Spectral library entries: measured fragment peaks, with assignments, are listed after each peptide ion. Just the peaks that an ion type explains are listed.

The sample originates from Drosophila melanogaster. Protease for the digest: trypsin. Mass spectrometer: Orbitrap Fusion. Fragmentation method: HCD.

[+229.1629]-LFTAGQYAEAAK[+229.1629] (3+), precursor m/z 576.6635
ion 136.076: 100 "Imm-Y"
ion 847.487: 64 "b_6"
ion 376.275: 38 "y_1"
ion 518.350: 38 "y_3"
ion 447.312: 36 "y_2"
ion 662.407: 35 "b_4"
ion 591.370: 29 "b_3"
ion 719.429: 27 "b_5"
ion 647.392: 26 "y_4"
ion 819.492: 22 "a_6"
ion 230.170: 18 "tag ion"
ion 718.429: 16 "y_5"
ion 490.322: 13 "b_2"
ion 573.359: 12 "b_3-H2O"
ion 186.087: 10 "int GQ"
ion 343.254: 10 "b_1"
ion 629.381: 9 "y_4-H2O"
ion 207.113: 8 "int YA-CO"
ion 201.087: 8 "int AE"
ion 173.092: 7 "int TA"
ion 644.395: 5 "b_4-H2O"
ion 235.107: 5 "int YA"
ion 315.259: 4 "a_1"
ion 1010.552: 4 "b_7"
ion 634.413: 3 "a_4"
ion 224.160: 3 "y_2++"
ion 155.081: 3 "int TA-H2O"
ion 563.376: 3 "a_3"
ion 881.496: 3 "y_6"
ion 462.328: 3 "a_2"
ion 982.555: 2 "a_7"
ion 257.124: 2 "int AGQ"
ion 700.418: 1 "y_5-H2O"
Conf.: very high, 99%

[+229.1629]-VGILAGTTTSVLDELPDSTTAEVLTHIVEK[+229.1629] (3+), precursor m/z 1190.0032
ion 604.386: 100 "y_3"
ion 955.575: 85 "y_6"
ion 717.471: 77 "y_4"
ion 683.466: 73 "b_5"
ion 230.170: 72 "tag ion"
ion 854.529: 72 "y_5"
ion 499.344: 61 "b_3"
ion 1869.014: 60 "y_15"
ion 1112.649: 55 "b_10-H2O"
ion 612.429: 54 "b_4"
ion 841.533: 54 "b_7"
ion 740.486: 49 "b_6"
ion 110.071: 47 "Imm-H"
ion 1068.662: 47 "y_7"
ion 1586.880: 47 "b_14"
ion 213.087: 41 "int PD"
ion 942.583: 39 "b_8"
ion 505.319: 38 "y_2"
ion 229.118: 38 "int LD"
ion 1699.964: 37 "b_15"
ion 1130.663: 37 "b_10"
ion 1229.729: 34 "b_11"
ion 245.077: 33 "int DE"
ion 1211.712: 33 "b_11-H2O"
ion 386.260: 32 "b_2"
ion 376.276: 32 "y_1"
ion 1167.728: 31 "y_8"
ion 1457.835: 30 "b_13"
ion 1043.631: 26 "b_9"
ion 329.238: 25 "b_1"
ion 823.525: 25 "b_7-H2O"
ion 471.350: 23 "a_3"
ion 1025.620: 22 "b_9-H2O"
ion 1367.803: 22 "y_10"
ion 358.161: 21 "int LDE"
ion 1296.776: 18 "y_9"
ion 185.092: 16 "int PD-CO"
ion 924.571: 15 "b_8-H2O"
ion 328.186: 15 "int VLD"
Conf.: very high, 99%

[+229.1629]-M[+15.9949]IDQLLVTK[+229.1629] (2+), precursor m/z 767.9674
ion 735.968: 100 "p-CH4SO++"
ion 230.170: 65 "tag ion"
ion 541.318: 25 "b_3-CH4SO"
ion 376.275: 25 "y_1"
ion 477.323: 22 "y_2"
ion 576.391: 22 "y_3"
ion 895.545: 22 "b_6-CH4SO"
ion 782.461: 19 "b_5-CH4SO"
ion 669.374: 16 "b_4-CH4SO"
ion 994.614: 16 "b_7-CH4SO"
ion 689.473: 14 "y_4"
ion 930.618: 12 "y_6"
ion 1045.647: 11 "y_7"
ion 605.317: 6 "b_3"
ion 377.206: 5 "b_1"
ion 802.561: 5 "y_5"
ion 1158.724: 5 "y_8"
ion 426.292: 4 "b_2-CH4SO"
ion 913.589: 4 "y_6-NH3"
ion 1095.655: 4 "b_8-CH4SO"
ion 459.314: 4 "y_2-H2O"
Conf.: very high, 99%

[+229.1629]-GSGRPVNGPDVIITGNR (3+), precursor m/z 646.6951
ion 583.809: 100 "b_10++"
ion 633.343: 44 "b_11++"
ion 689.884: 37 "b_12++"
ion 570.319: 36 "b_4-NH3"
ion 772.466: 30 "y_7"
ion 230.170: 23 "tag ion"
ion 175.119: 18 "y_1"
ion 673.398: 18 "y_6"
ion 560.315: 17 "y_5"
ion 1041.568: 16 "y_10"
ion 1351.731: 15 "y_13"
ion 1155.612: 13 "y_11"
ion 447.230: 12 "y_4"
ion 984.544: 12 "y_9"
ion 746.425: 11 "b_13++"
ion 641.023: 11 "p-NH3+++"
ion 158.092: 9 "y_1-NH3"
ion 272.135: 9 "y_2-NH3"
ion 213.086: 8 "int PD"
ion 766.440: 8 "b_6-NH3"
ion 112.087: 7 "Imm-R-NH3"
ion 346.183: 6 "y_3"
ion 294.177: 6 "b_4++"
ion 334.189: 6 "b_5-NH3++"
ion 270.108: 6 "int GPD"
ion 477.769: 6 "b_8++"
ion 640.691: 5 "p-H2O+++"
ion 880.484: 5 "b_7-NH3"
ion 887.492: 5 "y_8"
ion 1166.600: 5 "b_10"
ion 430.204: 5 "y_4-NH3"
ion 1138.582: 4 "y_11-NH3"
ion 429.219: 4 "y_4-H2O"
ion 1333.727: 3 "y_13-H2O"
ion 431.244: 3 "b_3"
Conf.: very high, 99%

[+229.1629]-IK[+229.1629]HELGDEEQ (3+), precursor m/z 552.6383
ion 626.377: 100 "b_7++"
ion 110.071: 97 "Imm-H"
ion 230.170: 56 "tag ion"
ion 483.811: 49 "b_4++"
ion 147.076: 46 "y_1"
ion 419.289: 37 "b_3++"
ion 540.352: 18 "b_5++"
ion 350.759: 16 "b_2++"
ion 690.897: 16 "b_8++"
ion 568.864: 11 "b_6++"
ion 343.253: 9 "b_1"
ion 258.108: 9 "y_2-H2O"
Conf.: very high, 99%

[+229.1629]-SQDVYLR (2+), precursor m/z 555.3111
ion 560.287: 100 "b_3"
ion 175.119: 74 "y_1"
ion 659.355: 54 "b_4"
ion 136.075: 48 "Imm-Y"
ion 550.334: 47 "y_4"
ion 822.420: 29 "b_5"
ion 230.170: 28 "tag ion"
ion 158.092: 16 "y_1-NH3"
ion 271.176: 14 "y_2-NH3"
ion 794.423: 11 "a_5"
ion 445.260: 10 "b_2"
ion 288.202: 10 "y_2"
ion 249.159: 8 "int YL-CO"
ion 317.202: 8 "b_1"
ion 434.239: 7 "y_3-NH3"
ion 112.087: 6 "Imm-R-NH3"
ion 451.265: 5 "y_3"
ion 793.419: 5 "y_6"
ion 665.360: 5 "y_5"
ion 631.360: 5 "a_4"
ion 263.138: 4 "int VY"
ion 277.154: 4 "int YL"
ion 244.092: 4 "int QD"
ion 417.265: 3 "a_2"
ion 343.160: 3 "int QDV"
ion 235.144: 3 "int VY-CO"
ion 935.503: 2 "b_6"
ion 546.306: 2 "p-H2O++"
ion 907.511: 2 "a_6"
ion 157.108: 2 "y_1-H2O"
ion 648.335: 2 "y_5-NH3"
ion 378.165: 2 "int DVY"
ion 776.397: 2 "y_6-NH3"
ion 533.308: 2 "y_4-NH3"
ion 215.102: 1 "int DV"
Conf.: very high, 99%